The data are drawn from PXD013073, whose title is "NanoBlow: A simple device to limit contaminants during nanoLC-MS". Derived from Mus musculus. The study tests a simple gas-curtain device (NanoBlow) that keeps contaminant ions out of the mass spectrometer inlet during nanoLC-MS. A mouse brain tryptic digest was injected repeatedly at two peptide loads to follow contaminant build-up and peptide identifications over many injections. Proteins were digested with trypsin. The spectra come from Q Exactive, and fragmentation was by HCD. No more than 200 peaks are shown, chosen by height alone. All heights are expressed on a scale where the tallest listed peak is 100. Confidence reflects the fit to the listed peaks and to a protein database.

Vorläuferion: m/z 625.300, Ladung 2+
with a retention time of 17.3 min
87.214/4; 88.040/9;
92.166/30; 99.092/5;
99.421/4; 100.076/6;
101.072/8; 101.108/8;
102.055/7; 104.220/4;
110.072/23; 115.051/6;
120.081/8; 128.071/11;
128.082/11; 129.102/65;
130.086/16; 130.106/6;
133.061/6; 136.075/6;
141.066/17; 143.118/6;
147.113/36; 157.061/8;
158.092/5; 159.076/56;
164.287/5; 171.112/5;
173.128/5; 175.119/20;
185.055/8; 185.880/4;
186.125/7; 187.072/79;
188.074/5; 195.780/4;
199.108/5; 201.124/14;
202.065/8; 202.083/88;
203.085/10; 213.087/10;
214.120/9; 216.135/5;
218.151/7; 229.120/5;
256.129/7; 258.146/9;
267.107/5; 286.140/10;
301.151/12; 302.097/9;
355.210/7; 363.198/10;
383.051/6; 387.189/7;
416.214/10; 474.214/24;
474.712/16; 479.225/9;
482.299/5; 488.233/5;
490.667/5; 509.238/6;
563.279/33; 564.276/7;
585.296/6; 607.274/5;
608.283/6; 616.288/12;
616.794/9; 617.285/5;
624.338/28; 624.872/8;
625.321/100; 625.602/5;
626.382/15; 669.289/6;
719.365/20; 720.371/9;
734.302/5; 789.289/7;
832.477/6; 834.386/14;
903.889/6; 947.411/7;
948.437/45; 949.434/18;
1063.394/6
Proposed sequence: SLGESAAEEGTAK (0.90)
PTMs: none
Theoretical neutral mass: 1248.5834 Da
Intensity explained: 18%
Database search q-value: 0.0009
Peak labels: y(1)-H2O at 129.102 | y(1) at 147.113 | b(5) at 474.214 | y(1)-NH3 at 130.086 | b(2) at 201.124 | b(7) at 616.288 | b(3) at 258.146 | Imm-K at 101.108 | Imm-E at 102.055 | y(2) at 218.151 | b(4) at 387.189 | y(1)-H2O 13C at 130.106 | b(7) 13C at 617.285 | y(5)-NH3 at 488.233 | a(2) at 173.128